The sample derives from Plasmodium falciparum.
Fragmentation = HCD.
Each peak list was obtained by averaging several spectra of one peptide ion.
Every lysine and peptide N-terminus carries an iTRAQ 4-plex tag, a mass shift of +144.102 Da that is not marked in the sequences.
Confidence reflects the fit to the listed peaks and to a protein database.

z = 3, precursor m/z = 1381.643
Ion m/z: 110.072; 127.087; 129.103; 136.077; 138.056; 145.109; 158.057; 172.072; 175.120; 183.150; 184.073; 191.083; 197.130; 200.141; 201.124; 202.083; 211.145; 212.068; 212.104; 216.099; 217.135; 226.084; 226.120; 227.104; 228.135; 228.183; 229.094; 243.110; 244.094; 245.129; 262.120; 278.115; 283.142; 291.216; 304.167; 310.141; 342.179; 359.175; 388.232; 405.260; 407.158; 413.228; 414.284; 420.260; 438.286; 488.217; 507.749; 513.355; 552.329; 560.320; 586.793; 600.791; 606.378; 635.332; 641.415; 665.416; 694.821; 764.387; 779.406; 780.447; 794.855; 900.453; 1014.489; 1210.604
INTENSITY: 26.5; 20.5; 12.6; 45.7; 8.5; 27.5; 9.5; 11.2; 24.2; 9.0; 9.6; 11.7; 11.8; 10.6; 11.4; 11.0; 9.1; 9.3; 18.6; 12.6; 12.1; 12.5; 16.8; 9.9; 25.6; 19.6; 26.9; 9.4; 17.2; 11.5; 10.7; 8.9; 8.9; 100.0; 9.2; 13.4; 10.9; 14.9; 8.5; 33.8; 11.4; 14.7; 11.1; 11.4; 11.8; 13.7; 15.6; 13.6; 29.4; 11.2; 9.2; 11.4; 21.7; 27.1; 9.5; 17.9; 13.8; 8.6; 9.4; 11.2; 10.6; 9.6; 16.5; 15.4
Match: YNNVQHNWMGMSLNPFNEYINNNYNFDIFNK
Certainty: fairly high, 90%
Modifications: only the fixed ones
Formula: C182[13C]6H264N48[15N]2O53S2
Theoretical neutral mass: 4141.9083 Da
Bonds covered: 10 of 30
Order not shown by the fragments: Y1-V4, Q5-H6, M9-G10, M11-F26
Fragment ions: 110.07 imm. H | 136.08 imm. Y | 145.11 whole tag | 291.22 y1+ | 342.18 int. NVQ | 359.18 int. NPF | 388.23 y2-NH3+ | 405.26 y2+ | 407.16 int. NEY | 488.22 int. PFNE | 507.75 b7++ | 552.33 y3+ | 600.79 b8++ | 635.33 b4+ | 665.42 y4+ | 694.82 b10++ | 780.45 y5+ | 794.86 b12-H2O++ | 900.45 b6+ | 1014.49 b7+